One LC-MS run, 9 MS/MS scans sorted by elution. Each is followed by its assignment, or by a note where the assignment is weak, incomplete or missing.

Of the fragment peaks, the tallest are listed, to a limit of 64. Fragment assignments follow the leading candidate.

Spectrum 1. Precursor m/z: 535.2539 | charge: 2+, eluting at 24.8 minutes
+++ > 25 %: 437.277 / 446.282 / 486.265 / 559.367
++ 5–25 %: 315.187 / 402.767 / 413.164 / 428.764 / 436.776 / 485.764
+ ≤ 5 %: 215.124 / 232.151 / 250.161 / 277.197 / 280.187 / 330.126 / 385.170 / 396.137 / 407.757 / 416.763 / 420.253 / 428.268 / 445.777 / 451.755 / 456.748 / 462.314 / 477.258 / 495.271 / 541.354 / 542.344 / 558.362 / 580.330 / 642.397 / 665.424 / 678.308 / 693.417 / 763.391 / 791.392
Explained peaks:
232.151: b2-H3PO4
277.197: y2-NH3
280.187: y5^2
330.126: b2
402.767: y7-H3PO4^2
413.164: b3-H3PO4
451.755: y7^2
462.314: y4
486.265: p-H3PO4^2
542.344: y5-NH3
559.367: y5
642.397: y6-H3PO4
678.308: b6-H3PO4
791.392: b7-H3PO4
Candidate peptides:
  S[Phospho]R[Label:13C(6)]T[Phospho]PPAIR[Label:13C(6)] - 0.99
PTMs: phosphorylation on S1, a heavy SILAC label on R2, phosphorylation on T3 and a heavy SILAC label on R8 | Protein match: Serine/arginine repetitive matrix protein 2 (SRRM2, Q9UQ35) | Taxon: Homo sapiens | Stretches of unproven order: P5-R8

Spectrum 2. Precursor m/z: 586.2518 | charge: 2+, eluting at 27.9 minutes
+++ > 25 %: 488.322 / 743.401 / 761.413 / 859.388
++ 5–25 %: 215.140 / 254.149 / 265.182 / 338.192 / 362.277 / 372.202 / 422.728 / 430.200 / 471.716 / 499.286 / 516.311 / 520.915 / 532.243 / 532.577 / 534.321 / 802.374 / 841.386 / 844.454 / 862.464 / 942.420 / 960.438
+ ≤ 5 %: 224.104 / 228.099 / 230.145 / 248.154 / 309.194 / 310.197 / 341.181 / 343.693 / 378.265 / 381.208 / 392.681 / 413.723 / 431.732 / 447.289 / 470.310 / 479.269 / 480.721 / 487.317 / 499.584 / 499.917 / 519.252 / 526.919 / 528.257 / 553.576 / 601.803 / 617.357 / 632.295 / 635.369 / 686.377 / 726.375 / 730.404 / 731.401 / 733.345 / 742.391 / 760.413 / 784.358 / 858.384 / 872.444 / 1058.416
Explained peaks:
215.140: b2
248.154: y2-NH3
254.149: b3-H2O
265.182: y2
341.181: b4-H3PO4
378.265: y3
430.200: y8-H3PO4^2
447.289: y4-H3PO4
480.721: y9-H3PO4^2
534.321: y5-H3PO4
632.295: y5
635.369: y6-H3PO4
733.345: y6
802.374: y7-H3PO4
859.388: y8-H3PO4
960.438: y9-H3PO4
1058.416: y9
Candidate peptides:
  LTGS[Phospho]TSS[Phospho]LNK[Label:2H(4)] - 0.75
  LTGS[Phospho]TS[Phospho]SLNK[Label:2H(4)] - 0.20
The site of the modification is ambiguous.
Protein match: Exocyst complex component 1 (EXOC1, Q9NV70) | Taxon: Homo sapiens

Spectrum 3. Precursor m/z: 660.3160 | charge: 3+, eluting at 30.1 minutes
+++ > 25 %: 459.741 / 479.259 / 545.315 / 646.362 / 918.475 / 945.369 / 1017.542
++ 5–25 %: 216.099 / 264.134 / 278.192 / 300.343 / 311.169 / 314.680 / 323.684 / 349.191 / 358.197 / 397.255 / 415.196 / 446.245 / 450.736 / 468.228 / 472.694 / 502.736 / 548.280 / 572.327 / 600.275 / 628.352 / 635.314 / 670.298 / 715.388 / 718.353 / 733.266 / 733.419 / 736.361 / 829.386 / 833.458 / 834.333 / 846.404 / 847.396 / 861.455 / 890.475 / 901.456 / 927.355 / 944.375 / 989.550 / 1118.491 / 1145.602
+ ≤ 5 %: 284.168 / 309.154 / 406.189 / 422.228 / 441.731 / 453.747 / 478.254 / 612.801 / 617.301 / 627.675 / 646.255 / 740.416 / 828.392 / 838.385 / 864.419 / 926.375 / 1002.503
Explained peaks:
216.099: int(SQ)
311.169: y2
314.680: b6-H2O^2
323.684: b6^2
358.197: b7-H2O^2
422.228: b8-H2O^2
446.245: b4
450.736: b9-H2O^2
459.741: b9^2
472.694: y8-H2O^2
479.259: y4
545.315: b5
548.280: y5-H3PO4
628.352: b6-H2O
635.314: y6-H3PO4
646.255: y5
646.362: b6
715.388: b7-H2O
736.361: y7-H3PO4
833.458: a8
834.333: y7
861.455: b8
864.419: y8-H3PO4
890.475: a9
901.456: b9-NH3
918.475: b9
945.369: y8-NH3
989.550: a10
1017.542: b10
1118.491: y10
1145.602: b11
Candidate peptides:
  R[Label:13C(6)]GPEVTSQGVQTSS[Phospho]PAC[Carbamidomethyl]K[Label:2H(4)] - 0.98
PTMs: a heavy SILAC label on R1, phosphorylation on S14, carbamidomethylation on C17 and a SILAC label on K18 | Protein match: Ataxin-2 (ATXN2, Q99700) | Taxon: Homo sapiens | Stretches of unproven order: R1-E4, S7-Q8, T12-S13, P15-A16, C17-K18

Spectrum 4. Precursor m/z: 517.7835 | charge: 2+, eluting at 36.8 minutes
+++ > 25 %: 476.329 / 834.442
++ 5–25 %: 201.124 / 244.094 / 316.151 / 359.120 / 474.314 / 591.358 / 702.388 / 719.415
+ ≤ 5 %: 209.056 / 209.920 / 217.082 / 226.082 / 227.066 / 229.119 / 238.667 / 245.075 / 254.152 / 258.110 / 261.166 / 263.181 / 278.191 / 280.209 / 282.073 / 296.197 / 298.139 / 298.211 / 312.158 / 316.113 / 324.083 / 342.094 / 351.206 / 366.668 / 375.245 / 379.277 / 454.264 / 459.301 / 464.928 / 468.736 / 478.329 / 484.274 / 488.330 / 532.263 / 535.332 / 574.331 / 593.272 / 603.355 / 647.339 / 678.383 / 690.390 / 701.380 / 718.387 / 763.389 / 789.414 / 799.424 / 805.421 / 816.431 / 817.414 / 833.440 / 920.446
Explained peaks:
201.124: b2
229.119: int(LD)
238.667: y4^2
244.094: int(DQ)
263.181: y2-NH3
280.209: y2
296.197: int(PVV)
298.139: b3-H2O
312.158: int(DPV)
316.151: b3
351.206: y6-H2O^2
359.120: int(DQD)
379.277: y3
459.301: y4-NH3
476.329: y4
574.331: y5-NH3
591.358: y5
702.388: y6-NH3
719.415: y6
816.431: y7-H2O
817.414: y7-NH3
834.442: y7
Candidate peptides:
  SLDQDPVVR[Label:13C(6)] - 0.99
PTMs: a heavy SILAC label on R9 | Protein match: Heat shock protein 105 kDa (HSPH1, Q92598) | Taxon: Homo sapiens | Stretches of unproven order: S1-L2, V8-R9

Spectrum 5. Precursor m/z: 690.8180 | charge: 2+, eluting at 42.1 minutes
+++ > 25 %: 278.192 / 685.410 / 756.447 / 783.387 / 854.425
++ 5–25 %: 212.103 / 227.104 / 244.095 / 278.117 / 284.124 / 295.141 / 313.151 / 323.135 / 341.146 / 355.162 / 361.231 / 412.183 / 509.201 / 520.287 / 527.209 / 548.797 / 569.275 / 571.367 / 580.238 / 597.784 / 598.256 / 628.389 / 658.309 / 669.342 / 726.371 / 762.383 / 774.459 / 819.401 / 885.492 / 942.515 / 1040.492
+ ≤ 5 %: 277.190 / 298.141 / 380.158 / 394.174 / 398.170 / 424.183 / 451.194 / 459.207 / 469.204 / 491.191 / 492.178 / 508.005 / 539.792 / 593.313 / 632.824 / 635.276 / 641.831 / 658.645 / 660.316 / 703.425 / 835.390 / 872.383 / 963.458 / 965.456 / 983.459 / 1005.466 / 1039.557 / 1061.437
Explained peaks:
212.103: int(GPG)
244.095: b3
278.192: y2
284.124: int(EGP)
313.151: a4
323.135: b4-H2O
341.146: b4
355.162: int(PGEA)
361.231: y3-H3PO4
380.158: b5-H2O
398.170: b5
412.183: int(PGEAG)
459.207: y3
469.204: int(PGEAGG)
509.201: b6-H2O
520.287: y11-H3PO4^2
527.209: b6
548.797: y12-H3PO4^2
569.275: y11^2
571.367: y5-H3PO4
580.238: b7-H2O
597.784: y12^2
598.256: b7
628.389: y6-H3PO4
641.831: p-H3PO4^2
669.342: y5
685.410: y7-H3PO4
726.371: y6
756.447: y8-H3PO4
783.387: y7
854.425: y8
885.492: y9-H3PO4
942.515: y10-H3PO4
965.456: y9-H2O
983.459: y9
1005.466: b12-H3PO4
1039.557: y11-H3PO4
1040.492: y10
Candidate peptides:
  GEGPGEAGGPLT[Phospho]PR[Label:13C(6)] - 0.99
PTMs: phosphorylation on T12 and a heavy SILAC label on R14 | Protein match: ETS domain-containing transcription factor ERF (ERF, P50548) | Taxon: Homo sapiens | Stretches of unproven order: G1-E2, P10-L11, P13-R14

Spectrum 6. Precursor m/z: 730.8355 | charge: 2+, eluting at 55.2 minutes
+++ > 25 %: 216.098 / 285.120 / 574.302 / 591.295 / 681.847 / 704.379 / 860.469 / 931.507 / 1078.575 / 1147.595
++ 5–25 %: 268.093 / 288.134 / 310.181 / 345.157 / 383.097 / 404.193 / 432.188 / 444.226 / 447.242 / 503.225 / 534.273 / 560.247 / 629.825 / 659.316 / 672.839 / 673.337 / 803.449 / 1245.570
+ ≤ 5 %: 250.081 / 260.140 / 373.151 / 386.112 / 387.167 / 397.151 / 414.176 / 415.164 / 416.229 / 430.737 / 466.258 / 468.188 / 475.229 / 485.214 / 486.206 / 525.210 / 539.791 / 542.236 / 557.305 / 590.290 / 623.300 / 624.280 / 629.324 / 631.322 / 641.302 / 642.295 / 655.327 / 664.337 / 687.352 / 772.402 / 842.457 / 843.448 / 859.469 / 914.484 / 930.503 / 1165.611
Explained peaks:
216.098: b2
285.120: b3-H3PO4
310.181: y2
383.097: b3
386.112: int(S[Phospho]FA)
430.737: y8^2
432.188: b4-H3PO4
447.242: y3
466.258: y9^2
503.225: b5-H3PO4
534.273: y4
539.791: y10^2
560.247: b6-H3PO4
574.302: y11-H3PO4^2
591.295: y5
659.316: b7-H3PO4
681.847: p-H3PO4^2
687.352: y6-NH3
704.379: y6
772.402: b8-H3PO4
803.449: y7
842.457: y8-H2O
843.448: y8-NH3
860.469: y8
914.484: y9-NH3
931.507: y9
1078.575: y10
1147.595: y11-H3PO4
1245.570: y11
Candidate peptides:
  SQS[Phospho]FAGVLGSHER[Label:13C(6)] - 0.99
PTMs: phosphorylation on S3 and a heavy SILAC label on R13 | Protein match: Rho family-interacting cell polarization regulator 1 (RIPOR1, Q6ZS17) | Taxon: Homo sapiens | Stretches of unproven order: S1-Q2, E12-R13

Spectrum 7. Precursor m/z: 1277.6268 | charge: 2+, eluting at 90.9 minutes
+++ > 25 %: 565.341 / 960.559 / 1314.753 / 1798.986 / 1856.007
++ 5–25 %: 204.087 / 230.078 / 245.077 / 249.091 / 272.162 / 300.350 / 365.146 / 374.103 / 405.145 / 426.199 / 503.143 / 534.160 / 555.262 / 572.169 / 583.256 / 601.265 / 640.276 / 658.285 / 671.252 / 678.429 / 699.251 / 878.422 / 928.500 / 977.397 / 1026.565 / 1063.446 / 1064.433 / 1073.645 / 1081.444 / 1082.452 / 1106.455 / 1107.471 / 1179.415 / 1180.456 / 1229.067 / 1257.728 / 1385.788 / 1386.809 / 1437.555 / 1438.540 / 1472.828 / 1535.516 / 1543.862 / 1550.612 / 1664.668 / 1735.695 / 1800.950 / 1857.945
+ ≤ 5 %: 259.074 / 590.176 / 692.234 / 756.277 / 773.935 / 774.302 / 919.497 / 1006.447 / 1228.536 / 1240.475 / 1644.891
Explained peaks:
249.091: b2
405.145: b4-H3PO4
565.341: y5
601.265: b6-H3PO4
658.285: b7-H3PO4
671.252: a6
678.429: y6
699.251: b6
919.497: y21-H2O^2
928.500: y21^2
960.559: y10
1026.565: y23^2
1073.645: y11
1257.728: y13
1314.753: y14
1385.788: y15
1472.828: y16
1543.862: y17
1644.891: y18
1798.986: y20
1856.007: y21
Candidate peptides:
  M[Oxidation]TSS[Phospho]PVGPGTASAGPSLPGGALPTSVR[Label:13C(6)] - 0.75
  M[Oxidation]TS[Phospho]SPVGPGTASAGPSLPGGALPTSVR[Label:13C(6)] - 0.20
The site of the modification is ambiguous.
Protein match: Nuclear receptor coactivator 6 (NCOA6, Q14686) | Taxon: Homo sapiens

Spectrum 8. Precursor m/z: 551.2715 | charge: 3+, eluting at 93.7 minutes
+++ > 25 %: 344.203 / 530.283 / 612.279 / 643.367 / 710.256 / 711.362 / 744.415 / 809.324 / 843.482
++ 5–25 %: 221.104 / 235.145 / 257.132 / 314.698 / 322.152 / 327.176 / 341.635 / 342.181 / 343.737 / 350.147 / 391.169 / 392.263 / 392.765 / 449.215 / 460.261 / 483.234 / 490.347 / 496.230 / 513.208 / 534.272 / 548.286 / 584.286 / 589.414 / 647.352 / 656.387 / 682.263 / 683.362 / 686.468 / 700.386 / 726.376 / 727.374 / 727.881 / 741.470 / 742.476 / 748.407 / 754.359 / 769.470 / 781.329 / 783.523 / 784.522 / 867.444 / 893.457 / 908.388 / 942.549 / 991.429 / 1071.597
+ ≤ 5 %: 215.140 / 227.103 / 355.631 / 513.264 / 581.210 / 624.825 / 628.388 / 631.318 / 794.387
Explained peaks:
215.140: int(TL)
235.145: a2
257.132: y3-NH3^2
327.176: y2-NH3
344.203: y2
350.147: int(WY)
355.631: b5^2
483.234: b4-H3PO4
530.283: y3
581.210: b4
612.279: b5-H3PO4
643.367: y4
682.263: a5
710.256: b5
727.881: y11-H3PO4^2
744.415: y5
781.329: a6
809.324: b6
843.482: y6
908.388: b7
942.549: y7
991.429: b8-H2O
1071.597: y8
Candidate peptides:
  VYT[Phospho]HEVVTLWYR[Label:13C(6)] - 0.95
PTMs: phosphorylation on T3 and a heavy SILAC label on R12 | Protein match: Cyclin-dependent kinase 1 (CDK1, P06493) | Taxon: Homo sapiens | Stretches of unproven order: V1-H4, Y11-R12

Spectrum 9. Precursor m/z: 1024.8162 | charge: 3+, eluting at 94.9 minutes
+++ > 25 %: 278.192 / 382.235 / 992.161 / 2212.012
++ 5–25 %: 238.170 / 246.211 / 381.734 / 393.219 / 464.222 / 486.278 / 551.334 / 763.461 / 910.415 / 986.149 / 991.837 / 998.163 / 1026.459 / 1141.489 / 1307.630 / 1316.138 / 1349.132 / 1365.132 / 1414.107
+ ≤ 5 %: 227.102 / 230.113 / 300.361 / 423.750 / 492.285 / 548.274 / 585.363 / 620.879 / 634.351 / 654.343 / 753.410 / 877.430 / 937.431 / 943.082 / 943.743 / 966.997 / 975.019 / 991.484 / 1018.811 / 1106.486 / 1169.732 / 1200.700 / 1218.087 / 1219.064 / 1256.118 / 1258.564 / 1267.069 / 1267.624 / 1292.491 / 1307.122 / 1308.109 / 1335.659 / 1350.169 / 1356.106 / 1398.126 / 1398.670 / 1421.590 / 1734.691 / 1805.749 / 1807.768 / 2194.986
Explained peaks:
227.102: int(EP)
278.192: y2
382.235: y6^2
423.750: y7-H3PO4^2
464.222: b4
486.278: int(PPR[Label:13C(6)]E)
585.363: y10-H3PO4^2
620.879: y11-H3PO4^2
634.351: y10^2
763.461: y6
975.019: y17-H3PO4^2
992.161: p-H3PO4^3
1018.811: p-H2O^3
1026.459: b9
1141.489: b10
1169.732: y10-H3PO4
1256.118: y22-H3PO4^2
1349.132: b24-H3PO4^2
1398.126: b24^2
1805.749: b16
2212.012: b20-H3PO4
Candidate peptides:
  GR[Label:13C(6)]EDVSNFDDEFTSEAPILT[Phospho]PPR[Label:13C(6)]EPR[Label:13C(6)] - 0.90
PTMs: a heavy SILAC label on R2, phosphorylation on T20, a heavy SILAC label on R23 and a heavy SILAC label on R26 | Protein match: Serine/threonine-protein kinase N2 (PKN2, Q16513) | Taxon: Homo sapiens | Stretches of unproven order: G1-D4, V5-D9, E11-A16, P17-T20, P21-E24, P25-R26

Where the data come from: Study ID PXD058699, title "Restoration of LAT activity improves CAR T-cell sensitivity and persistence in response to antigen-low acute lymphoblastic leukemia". Sampled organism(s): Homo sapiens. Sample details: strain: Jurkat (CD22BBz CAR clone) co-incubated with NALM6; material: cells; time: 15 min co-incubation; extract: phosphopeptides (TiO2 and Fe-NTA enrichment); fraction: high pH fraction 6. The protein sample was treated with trypsin for digestion. How were the spectra acquired? On Q Exactive HF-X, using HCD.